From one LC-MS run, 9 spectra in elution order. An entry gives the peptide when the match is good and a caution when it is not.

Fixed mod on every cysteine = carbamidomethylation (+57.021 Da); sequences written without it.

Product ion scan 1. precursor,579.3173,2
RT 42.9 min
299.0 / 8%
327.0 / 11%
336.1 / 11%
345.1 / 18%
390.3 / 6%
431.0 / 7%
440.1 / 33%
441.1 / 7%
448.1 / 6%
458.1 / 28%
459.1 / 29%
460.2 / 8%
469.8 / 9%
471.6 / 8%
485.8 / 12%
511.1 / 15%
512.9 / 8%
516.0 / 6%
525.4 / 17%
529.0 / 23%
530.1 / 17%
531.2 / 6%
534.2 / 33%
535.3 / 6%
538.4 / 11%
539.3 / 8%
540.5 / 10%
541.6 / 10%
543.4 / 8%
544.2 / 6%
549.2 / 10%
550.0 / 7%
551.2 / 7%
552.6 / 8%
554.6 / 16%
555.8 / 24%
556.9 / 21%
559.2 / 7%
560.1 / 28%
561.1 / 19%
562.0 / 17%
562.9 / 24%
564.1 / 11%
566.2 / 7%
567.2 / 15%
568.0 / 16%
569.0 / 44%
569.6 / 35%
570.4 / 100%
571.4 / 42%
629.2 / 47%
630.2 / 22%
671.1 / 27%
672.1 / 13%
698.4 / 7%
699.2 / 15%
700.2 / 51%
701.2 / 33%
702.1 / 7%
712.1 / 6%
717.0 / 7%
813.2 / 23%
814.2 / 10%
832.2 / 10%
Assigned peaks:
- y4, 459.1
- y6, 629.2
- y7, 700.2
- b5, 458.1
- b6, 529.0
- b8, 699.2
- b5-H2O, 440.1
- b6-H2O, 511.1
- b7-H2O, 568.0
- b4-H2O or y3-H2O, 327.0
- y3 or b4, 345.1
- b9 or y8, 813.2
- parent-H2O(2+), 570.4
- y4+i, 460.2
- y6+i, 630.2
Putative peptide: DAGTIAGLNVAR
Match confidence: 99%
Bond coverage: 3 of 11
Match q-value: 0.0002
Order taken from the database: D1-I5, G7-L8, N9-R12

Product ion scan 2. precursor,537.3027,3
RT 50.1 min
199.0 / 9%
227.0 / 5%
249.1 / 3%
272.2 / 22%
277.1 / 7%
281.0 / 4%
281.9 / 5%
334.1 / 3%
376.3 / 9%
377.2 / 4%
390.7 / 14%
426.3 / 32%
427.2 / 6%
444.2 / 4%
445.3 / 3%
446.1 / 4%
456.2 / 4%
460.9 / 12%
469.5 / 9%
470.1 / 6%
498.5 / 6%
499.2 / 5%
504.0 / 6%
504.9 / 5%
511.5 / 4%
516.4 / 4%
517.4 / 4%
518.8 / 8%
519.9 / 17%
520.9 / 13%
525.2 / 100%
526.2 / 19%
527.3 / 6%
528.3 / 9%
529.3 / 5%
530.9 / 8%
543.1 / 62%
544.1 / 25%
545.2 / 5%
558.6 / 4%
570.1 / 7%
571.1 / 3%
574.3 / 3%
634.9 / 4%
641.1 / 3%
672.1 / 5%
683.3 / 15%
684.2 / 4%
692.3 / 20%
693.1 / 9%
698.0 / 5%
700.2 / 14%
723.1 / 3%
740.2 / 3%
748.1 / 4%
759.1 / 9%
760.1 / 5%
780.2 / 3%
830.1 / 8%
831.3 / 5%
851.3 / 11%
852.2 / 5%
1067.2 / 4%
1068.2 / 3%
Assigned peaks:
- y4, 446.1
- y5, 543.1
- y5(2+), 272.2
- y6, 672.1
- y7, 759.1
- y8, 830.1
- y14(2+), 692.3
- b2, 227.0
- b5, 456.2
- b6, 570.1
- b8, 780.2
- b8(2+), 390.7
- b9, 851.3
- b9(2+), 426.3
- b10(2+), 469.5
- y14-H2O(2+), 683.3
- b11-H2O(2+), 525.2
- a2, 199.0
- y5+i, 544.1
- b6+i, 571.1
- y7+i, 760.1
- y8+i, 831.3
- b9+i, 852.2
Putative peptide: LIGATNPLASEPGTIR
Match confidence: 50%
Not ruled out: IIGATNPLASEPGTIR [50%]
I/L variants: identical fragment masses.

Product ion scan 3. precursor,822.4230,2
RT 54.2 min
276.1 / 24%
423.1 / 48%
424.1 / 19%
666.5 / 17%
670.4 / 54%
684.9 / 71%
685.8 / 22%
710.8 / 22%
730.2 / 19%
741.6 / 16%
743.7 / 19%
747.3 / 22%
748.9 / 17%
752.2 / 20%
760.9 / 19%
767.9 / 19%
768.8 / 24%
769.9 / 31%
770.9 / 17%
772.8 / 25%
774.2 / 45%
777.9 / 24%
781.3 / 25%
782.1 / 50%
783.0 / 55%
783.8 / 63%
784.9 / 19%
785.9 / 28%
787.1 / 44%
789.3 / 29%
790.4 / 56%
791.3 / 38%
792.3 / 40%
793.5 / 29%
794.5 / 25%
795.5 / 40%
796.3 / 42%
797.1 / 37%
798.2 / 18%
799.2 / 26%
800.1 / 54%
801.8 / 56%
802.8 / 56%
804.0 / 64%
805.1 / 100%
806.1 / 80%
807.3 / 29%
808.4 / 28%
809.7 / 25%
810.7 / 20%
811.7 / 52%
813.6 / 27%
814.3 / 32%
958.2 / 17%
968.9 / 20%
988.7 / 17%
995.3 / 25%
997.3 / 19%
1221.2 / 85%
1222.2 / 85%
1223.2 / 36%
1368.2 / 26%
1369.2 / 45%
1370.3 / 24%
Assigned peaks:
- y6, 752.2
- y9, 995.3
- y13(2+), 748.9
- b3, 423.1
- y2 or b2, 276.1
- y12(2+) or b12(2+), 684.9
- parent-H2O(2+), 813.6
- b3+i, 424.1
Putative peptide: FKFPEGSVELYAEK
Match confidence: 90%
Bond coverage: 4 of 13
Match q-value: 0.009
Order taken from the database: K2-F3, P4-E5, G6-V8, E9-K14

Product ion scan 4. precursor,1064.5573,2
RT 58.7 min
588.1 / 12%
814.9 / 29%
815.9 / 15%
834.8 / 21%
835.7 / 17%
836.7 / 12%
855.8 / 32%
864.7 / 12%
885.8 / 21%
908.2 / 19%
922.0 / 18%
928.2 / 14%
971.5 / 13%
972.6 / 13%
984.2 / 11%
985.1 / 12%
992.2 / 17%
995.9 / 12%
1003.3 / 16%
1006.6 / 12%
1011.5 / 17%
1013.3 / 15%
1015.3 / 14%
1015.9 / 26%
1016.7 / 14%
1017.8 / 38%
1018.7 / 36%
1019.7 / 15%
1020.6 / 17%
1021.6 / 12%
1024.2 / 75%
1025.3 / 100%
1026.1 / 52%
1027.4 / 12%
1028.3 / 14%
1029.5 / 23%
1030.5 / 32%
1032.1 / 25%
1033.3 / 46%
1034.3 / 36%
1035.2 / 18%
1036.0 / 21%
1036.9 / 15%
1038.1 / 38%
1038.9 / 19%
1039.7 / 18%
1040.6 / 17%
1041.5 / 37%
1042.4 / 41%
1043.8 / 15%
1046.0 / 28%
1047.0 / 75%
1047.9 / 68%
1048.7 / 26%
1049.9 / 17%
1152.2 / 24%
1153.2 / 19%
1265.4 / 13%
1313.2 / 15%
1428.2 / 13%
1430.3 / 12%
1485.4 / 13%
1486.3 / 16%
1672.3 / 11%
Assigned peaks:
- y5, 588.1
- y16(2+), 922.0
- y18(2+), 1036.0
Putative peptide: GLDVDSLYISHIQVNQAQK
Match confidence: 70%
Not ruled out: SSSSTTNRSTTPSSARFLLK [5%]; something else [25%]
Different peptides fit this precursor.

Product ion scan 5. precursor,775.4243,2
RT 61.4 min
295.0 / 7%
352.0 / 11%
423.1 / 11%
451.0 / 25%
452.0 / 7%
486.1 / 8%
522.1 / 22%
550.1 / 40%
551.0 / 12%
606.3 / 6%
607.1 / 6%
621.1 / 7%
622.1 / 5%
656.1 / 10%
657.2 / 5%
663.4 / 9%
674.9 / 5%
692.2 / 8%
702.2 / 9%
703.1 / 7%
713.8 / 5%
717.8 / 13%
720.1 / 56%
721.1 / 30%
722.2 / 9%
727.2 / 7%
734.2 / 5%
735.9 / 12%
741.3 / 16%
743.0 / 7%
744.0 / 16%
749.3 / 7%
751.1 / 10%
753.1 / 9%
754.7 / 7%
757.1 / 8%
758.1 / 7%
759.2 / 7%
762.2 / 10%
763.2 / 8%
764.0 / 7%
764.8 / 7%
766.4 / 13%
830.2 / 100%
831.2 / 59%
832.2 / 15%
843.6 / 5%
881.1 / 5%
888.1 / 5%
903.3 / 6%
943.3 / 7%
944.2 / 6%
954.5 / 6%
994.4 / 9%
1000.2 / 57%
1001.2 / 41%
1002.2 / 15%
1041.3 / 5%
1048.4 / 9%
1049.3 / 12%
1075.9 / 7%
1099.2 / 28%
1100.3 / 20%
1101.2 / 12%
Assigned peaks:
- y8, 830.2
- y9, 943.3
- y10, 1000.2
- y11, 1099.2
- b2, 295.0
- b3, 352.0
- b4, 451.0
- b5, 550.1
- b7, 720.1
- b7-H2O, 702.2
- a4, 423.1
- a5, 522.1
- a7, 692.2
- parent-H2O(2+), 766.4
- b4+i, 452.0
- b5+i, 551.0
- b7+i, 721.1
- y8+i, 831.2
- y10+i, 1001.2
- y11+i, 1100.3
Putative peptide: M(ox)FGVVGIPVTSVATR
Match confidence: 99%
Bond coverage: 6 of 14
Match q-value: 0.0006
Order taken from the database: M1-F2, P8-R15

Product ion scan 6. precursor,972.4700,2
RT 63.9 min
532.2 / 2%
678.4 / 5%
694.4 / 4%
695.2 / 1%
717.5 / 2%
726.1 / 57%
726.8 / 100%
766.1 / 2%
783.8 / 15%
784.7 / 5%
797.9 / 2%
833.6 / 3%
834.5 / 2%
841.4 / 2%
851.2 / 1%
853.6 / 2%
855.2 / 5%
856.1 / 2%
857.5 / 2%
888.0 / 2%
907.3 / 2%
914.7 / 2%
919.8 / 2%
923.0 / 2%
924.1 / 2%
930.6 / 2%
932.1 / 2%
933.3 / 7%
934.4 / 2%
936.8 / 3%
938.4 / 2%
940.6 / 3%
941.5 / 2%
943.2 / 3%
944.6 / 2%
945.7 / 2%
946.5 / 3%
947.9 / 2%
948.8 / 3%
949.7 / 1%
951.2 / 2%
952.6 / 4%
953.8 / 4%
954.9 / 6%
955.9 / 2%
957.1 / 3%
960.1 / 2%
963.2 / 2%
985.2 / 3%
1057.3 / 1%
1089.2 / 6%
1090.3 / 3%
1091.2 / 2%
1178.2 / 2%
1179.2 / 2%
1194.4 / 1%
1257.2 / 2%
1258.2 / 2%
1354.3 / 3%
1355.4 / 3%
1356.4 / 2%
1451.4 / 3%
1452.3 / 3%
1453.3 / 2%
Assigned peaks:
- y9, 1089.2
- y13, 1451.4
- y13(2+), 726.8
- y16(2+), 914.7
- b8, 855.2
- parent-H2O(2+), 963.2
- b8+i, 856.1
- y9+i, 1090.3
- y13+i, 1452.3
Putative peptide: DYVDPPPAPLIDM(ox)DELK
Match confidence: 99%
Bond coverage: 3 of 16
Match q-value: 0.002
Order taken from the database: Y2-D4, P5-A8, P9-K17

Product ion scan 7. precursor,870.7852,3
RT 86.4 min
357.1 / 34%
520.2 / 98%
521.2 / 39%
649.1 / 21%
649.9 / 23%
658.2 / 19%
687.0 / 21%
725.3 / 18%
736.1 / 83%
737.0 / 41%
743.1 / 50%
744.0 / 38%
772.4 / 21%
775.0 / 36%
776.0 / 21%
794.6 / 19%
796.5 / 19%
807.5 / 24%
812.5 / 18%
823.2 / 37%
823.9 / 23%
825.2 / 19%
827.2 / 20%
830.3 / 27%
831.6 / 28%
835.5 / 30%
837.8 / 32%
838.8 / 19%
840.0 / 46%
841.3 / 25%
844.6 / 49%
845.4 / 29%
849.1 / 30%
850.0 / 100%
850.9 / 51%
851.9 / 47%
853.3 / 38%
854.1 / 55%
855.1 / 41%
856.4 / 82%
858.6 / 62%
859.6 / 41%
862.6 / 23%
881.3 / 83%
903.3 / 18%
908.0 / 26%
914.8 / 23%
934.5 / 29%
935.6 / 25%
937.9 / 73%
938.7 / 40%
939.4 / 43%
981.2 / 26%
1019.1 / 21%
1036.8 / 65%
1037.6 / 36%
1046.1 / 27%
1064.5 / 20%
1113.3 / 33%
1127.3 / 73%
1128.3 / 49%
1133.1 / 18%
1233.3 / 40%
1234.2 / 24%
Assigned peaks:
- y3, 357.1
- y4, 520.2
- y5, 649.1
- y6, 736.1
- y7, 849.1
- y14(2+), 812.5
- y16(2+), 934.5
- b7, 743.1
- b8, 840.0
- b11, 1233.3
- b15(2+), 831.6
- b16(2+), 881.3
- b17(2+), 937.9
- b18(2+), 981.2
- b19(2+), 1046.1
- b20(2+), 1127.3
- y4+i, 521.2
- y6+i, 737.0
- b11+i, 1234.2
Putative peptide: LIDQSGEPFFVLNSDVISEYPLK
Match confidence: 90%
Bond coverage: 10 of 22
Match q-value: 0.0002
Order taken from the database: L1-E7, F10-V11, L12-D15, P21-K23

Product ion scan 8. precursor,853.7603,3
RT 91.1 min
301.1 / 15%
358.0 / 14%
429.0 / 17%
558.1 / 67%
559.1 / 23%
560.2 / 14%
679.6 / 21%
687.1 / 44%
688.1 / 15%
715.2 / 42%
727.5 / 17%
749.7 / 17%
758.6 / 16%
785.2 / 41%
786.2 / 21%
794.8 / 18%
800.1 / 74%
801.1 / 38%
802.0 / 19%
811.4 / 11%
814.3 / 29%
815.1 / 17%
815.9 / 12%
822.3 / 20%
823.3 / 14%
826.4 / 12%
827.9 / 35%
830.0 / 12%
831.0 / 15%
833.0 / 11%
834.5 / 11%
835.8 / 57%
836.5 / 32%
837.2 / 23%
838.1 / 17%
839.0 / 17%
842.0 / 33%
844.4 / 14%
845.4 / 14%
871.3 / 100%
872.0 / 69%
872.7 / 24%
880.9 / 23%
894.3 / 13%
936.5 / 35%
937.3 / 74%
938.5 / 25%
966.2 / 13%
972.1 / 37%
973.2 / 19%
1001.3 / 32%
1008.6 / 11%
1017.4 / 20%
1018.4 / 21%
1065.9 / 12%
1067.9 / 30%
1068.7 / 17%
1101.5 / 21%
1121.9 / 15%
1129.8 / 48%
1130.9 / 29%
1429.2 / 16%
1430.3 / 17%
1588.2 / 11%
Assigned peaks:
- y3, 301.1
- y4, 358.0
- y5, 429.0
- y6, 558.1
- y7, 687.1
- y8, 800.1
- y9, 871.3
- y10, 972.1
- b12(2+), 679.6
- b13(2+), 715.2
- b14(2+), 758.6
- b18(2+), 937.3
- b19(2+), 1001.3
- b20(2+), 1065.9
- b21(2+), 1101.5
- b22(2+), 1129.8
- y20-H2O(2+), 1017.4
- y21-H2O(2+), 1067.9
- b14-H2O(2+), 749.7
- b15-H2O(2+), 785.2
- b16-H2O(2+), 835.8
- y6+i, 559.1
- y7+i, 688.1
- y8+i, 801.1
- y10+i, 973.2
Putative peptide: YSGVTYADLFQLASATAIEEAGGPK
Match confidence: 90%
Bond coverage: 11 of 24
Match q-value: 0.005
Order taken from the database: Y1-L12, G23-K25

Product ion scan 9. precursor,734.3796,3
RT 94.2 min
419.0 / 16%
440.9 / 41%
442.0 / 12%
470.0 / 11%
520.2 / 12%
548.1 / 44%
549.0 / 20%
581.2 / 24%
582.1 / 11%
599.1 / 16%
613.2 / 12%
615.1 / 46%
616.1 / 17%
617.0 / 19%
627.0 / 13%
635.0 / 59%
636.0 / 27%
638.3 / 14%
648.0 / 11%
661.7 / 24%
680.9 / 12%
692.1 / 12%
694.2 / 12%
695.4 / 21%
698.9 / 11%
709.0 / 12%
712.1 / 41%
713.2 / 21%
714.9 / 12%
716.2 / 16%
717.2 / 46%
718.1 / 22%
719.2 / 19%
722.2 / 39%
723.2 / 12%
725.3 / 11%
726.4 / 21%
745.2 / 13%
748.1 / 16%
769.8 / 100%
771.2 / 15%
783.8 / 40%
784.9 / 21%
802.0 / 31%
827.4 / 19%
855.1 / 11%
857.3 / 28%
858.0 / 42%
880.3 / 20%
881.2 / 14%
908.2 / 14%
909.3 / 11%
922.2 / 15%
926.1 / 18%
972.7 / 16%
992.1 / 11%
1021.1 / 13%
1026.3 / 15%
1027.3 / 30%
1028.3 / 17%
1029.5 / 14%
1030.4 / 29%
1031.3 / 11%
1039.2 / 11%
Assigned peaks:
- y3, 419.0
- y4, 548.1
- y5, 635.0
- y6, 748.1
- y8, 992.1
- y11(2+), 638.3
- y13(2+), 745.2
- y14(2+), 802.0
- y15(2+), 858.0
- b5, 599.1
- b6, 712.1
- b9(2+), 520.2
- b14(2+), 783.8
- b15(2+), 827.4
- y4+i, 549.0
- y5+i, 636.0
- b6+i, 713.2
Putative peptide: ELQDIITILGLDELSEEDR
Match confidence: 99%
Bond coverage: 10 of 18
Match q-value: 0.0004
Order taken from the database: E1-D4, T7-I8, G10-L11, D12-E13, E17-R19

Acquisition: The proteins underwent trypsin digestion. Which fragmentation method? CID. Fragment m/z values are accurate only to about 0.5.